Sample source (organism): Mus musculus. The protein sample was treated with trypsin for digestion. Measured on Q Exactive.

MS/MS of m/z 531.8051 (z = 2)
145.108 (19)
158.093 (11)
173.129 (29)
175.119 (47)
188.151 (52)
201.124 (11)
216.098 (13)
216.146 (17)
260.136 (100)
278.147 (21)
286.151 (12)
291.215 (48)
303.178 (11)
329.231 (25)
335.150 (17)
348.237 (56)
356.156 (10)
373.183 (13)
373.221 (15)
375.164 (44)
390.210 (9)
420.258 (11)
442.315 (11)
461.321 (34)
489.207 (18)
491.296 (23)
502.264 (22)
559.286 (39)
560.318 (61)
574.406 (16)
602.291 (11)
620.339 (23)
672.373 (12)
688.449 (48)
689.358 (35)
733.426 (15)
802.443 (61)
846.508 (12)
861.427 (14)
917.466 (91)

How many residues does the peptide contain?
7 amino acid residues.

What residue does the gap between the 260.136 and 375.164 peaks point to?
The step is 115.028; asparagine (N) with deamidation has residue mass 115.027 and matches it.

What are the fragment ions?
[(291.215, "y1"), (348.237, "y2"), (461.321, "y3"), (574.406, "y4"), (688.449, "y5"), (260.136, "b1"), (375.164, "b2"), (489.207, "b3"), (602.291, "b4"), (145.108, "intact tag")]

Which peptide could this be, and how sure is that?
  [+144.1021]-DN[+0.9840]NLLGK[+144.1021] | 0.99